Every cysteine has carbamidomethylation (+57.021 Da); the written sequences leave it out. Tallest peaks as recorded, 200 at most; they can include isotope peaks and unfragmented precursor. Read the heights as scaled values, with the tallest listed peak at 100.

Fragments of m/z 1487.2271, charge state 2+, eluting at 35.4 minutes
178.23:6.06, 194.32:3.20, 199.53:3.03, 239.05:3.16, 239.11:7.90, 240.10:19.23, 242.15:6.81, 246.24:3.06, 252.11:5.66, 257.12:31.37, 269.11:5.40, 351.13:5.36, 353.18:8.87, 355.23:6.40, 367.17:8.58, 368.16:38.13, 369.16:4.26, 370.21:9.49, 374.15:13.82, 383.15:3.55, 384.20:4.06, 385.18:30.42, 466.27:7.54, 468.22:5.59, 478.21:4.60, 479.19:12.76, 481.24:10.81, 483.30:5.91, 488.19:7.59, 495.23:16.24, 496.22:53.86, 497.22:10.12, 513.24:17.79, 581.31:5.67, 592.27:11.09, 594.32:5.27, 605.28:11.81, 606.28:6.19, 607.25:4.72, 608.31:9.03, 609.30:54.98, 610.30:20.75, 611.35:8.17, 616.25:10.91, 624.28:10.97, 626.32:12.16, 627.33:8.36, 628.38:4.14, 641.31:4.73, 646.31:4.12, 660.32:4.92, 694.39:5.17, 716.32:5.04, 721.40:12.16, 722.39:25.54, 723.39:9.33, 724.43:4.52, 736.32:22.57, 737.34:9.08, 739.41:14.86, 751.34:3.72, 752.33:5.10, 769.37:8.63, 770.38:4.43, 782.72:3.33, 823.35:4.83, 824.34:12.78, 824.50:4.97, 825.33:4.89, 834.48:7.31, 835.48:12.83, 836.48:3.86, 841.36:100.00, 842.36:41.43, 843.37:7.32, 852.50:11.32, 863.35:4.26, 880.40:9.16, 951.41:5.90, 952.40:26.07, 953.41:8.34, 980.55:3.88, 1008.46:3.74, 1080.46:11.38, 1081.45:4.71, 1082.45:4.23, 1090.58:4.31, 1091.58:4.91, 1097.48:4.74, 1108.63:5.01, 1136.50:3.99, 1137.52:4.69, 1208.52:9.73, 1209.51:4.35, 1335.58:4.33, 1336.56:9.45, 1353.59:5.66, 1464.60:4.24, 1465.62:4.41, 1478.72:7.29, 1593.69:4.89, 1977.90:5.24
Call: QQQQLLIQQQQQQQQQQPQQNHMS
Confidence in the match: 0.99
Formula: C121H197N43O43S; Share of listed intensity explained: 76%; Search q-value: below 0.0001; Protein match: Protein lin-7 homolog A (Lin7a, Q8JZS0); Measured neutral mass: 2972.440 Da; Stretches of unproven order: P18-Q19, H22-S24
Fragment annotation: [(239.11, "b2-H2O"), (240.10, "b2-NH3"), (242.15, "int QL"), (252.11, "int NH"), (257.12, "b2"), (269.11, "int HM"), (355.23, "int QLL"), (367.17, "b3-H2O"), (368.16, "b3-NH3"), (369.16, "b3-NH3 iso1"), (370.21, "int QQL"), (374.15, "y3"), (383.15, "int NHM"), (385.18, "b3"), (468.22, "int PQQN"), (483.30, "int QQLL"), (488.19, "y4"), (495.23, "b4-H2O"), (496.22, "b4-NH3"), (497.22, "b4-NH3 iso1"), (513.24, "b4"), (605.28, "int PQQNH"), (608.31, "b5-H2O"), (609.30, "b5-NH3"), (610.30, "b5-NH3 iso1"), (616.25, "y5"), (626.32, "b5"), (627.33, "b5 iso1"), (721.40, "b6-H2O"), (722.39, "b6-NH3"), (723.39, "b6-NH3 iso1"), (736.32, "int PQQNHM"), (739.41, "b6"), (823.35, "y7-H2O"), (824.34, "y7-NH3"), (824.50, "a7"), (825.33, "y7-NH3 iso1"), (834.48, "b7-H2O"), (835.48, "b7-NH3"), (836.48, "b7-NH3 iso1"), (841.36, "y7"), (842.36, "y7 iso1"), (843.37, "y7 iso2"), (852.50, "b7"), (951.41, "y8-H2O"), (952.40, "y8-NH3"), (953.41, "y8-NH3 iso1"), (980.55, "b8"), (1080.46, "y9-NH3"), (1091.58, "b9-NH3"), (1097.48, "y9"), (1208.52, "y10-NH3"), (1335.58, "y11-H2O"), (1336.56, "y11-NH3"), (1353.59, "y11"), (1478.72, "precursor-NH3^2+")]

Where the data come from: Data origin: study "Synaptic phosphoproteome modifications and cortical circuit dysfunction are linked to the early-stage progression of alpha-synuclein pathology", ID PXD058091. Species: Mus musculus. Conditions of this sample: strain: C57; material: sensorimotor cortex homogenate; treatment: alpha-synuclein preformed fibrils; time: 3 months post-injection; extract: phosphopeptide enrichment (PolyMAC). The protein sample was treated with trypsin for digestion. Acquisition details: instrument Orbitrap Fusion Lumos, fragmentation HCD.